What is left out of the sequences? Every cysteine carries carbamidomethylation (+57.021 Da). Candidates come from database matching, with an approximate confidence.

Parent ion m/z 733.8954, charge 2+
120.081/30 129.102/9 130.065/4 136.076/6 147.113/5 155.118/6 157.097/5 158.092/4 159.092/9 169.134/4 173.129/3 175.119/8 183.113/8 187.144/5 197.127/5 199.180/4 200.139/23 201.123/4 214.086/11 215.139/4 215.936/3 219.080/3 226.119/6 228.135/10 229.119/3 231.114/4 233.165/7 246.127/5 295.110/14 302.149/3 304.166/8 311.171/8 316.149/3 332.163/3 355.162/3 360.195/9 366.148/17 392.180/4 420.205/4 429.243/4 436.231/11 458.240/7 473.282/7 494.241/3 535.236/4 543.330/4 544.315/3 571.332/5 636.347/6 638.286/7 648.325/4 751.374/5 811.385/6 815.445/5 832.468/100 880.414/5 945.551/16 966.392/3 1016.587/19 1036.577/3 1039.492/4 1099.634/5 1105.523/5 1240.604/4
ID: GVFM[+15.9949]ALPVYLAGGR
Certainty: very high
Monoisotopic mass: 1465.7752 Da | Share of listed intensity explained: 55% | Bonds covered: 9 of 13 | Source protein: Mucin-2 (Fcgbpl1, E9PVG8) | Residues: 1337-1350 | Observed mass: 1465.776 Da
Annotation:
* 120.081 = immonium F
* 129.102 = a2
* 136.076 = immonium Y
* 157.097 = b2
* 158.092 = y1-NH3
* 169.134 = internal-PV-CO
* 175.119 = y1
* 197.127 = internal-PV
* 219.080 = internal-M[+15.9949]A
* 295.110 = internal-FM[+15.9949]
* 304.166 = b3
* 332.163 = internal-M[+15.9949]AL
* 360.195 = y4
* 366.148 = internal-FM[+15.9949]A
* 458.240 = b5-CH4SO
* 473.282 = y5
* 544.315 = internal-PVYLA
* 636.347 = y6
* 815.445 = y8-NH3
* 832.468 = y8
* 945.551 = y9
* 1016.587 = y10

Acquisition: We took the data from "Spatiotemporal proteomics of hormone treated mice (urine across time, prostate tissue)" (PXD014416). The origin of the sample is Mus musculus. Sample conditions: material: prostate; treatment: untreated; time: 8 weeks. Protease used: trypsin. Mass spectrometer: Q Exactive. Fragmentation method: HCD.